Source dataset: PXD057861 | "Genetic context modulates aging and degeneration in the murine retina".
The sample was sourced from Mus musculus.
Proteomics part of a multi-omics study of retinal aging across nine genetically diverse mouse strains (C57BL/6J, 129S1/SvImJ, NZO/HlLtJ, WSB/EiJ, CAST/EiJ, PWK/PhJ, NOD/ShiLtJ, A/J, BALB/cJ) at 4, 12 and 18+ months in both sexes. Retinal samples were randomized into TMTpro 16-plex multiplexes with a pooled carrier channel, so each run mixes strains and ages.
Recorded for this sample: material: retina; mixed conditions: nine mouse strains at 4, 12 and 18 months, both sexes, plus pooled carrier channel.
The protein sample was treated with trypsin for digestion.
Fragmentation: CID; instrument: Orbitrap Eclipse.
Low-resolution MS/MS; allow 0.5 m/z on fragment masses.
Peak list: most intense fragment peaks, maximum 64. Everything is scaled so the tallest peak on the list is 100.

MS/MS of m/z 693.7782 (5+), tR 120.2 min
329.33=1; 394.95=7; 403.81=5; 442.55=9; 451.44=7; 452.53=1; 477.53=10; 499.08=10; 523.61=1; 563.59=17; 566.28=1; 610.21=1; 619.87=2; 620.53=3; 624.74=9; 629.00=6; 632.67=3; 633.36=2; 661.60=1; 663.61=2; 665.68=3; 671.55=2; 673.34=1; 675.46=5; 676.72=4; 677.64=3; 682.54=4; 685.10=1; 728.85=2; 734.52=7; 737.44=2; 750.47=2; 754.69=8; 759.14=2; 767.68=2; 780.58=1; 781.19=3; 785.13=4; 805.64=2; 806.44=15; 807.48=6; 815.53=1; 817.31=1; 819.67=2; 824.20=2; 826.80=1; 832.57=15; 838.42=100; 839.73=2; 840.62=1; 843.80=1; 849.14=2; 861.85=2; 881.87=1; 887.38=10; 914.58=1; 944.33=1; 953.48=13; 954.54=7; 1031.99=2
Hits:
  (tmtpro)-DVSSLFPDVVNC(cam)MQTDNLELK(tmtpro)K(tmtpro), 99%
Chemical formula: C133[13C]21H253N31[15N]6O47S2; Monoisotopic mass: 3463.8513 Da; Precursor mass error: +1.0 ppm; Bond coverage: 10 of 21; Precursor neutral mass: 3463.855 Da
Fragment assignments: 442.55 [y2^2] | 451.44 [y1] | 452.53 [y1 M+1] | 477.53 [b6^2] | 499.08 [y3^2] | 563.59 [y4^2] | 619.87 [y5^2] | 675.46 [b4-H2O] | 785.13 [y8^2] | 806.44 [b5] | 807.48 [b5 M+1] | 819.67 [b12^2] | 838.42 [y16^3] | 849.14 [y9^2] | 887.38 [y17^3] | 953.48 [b6] | 954.54 [b6 M+1]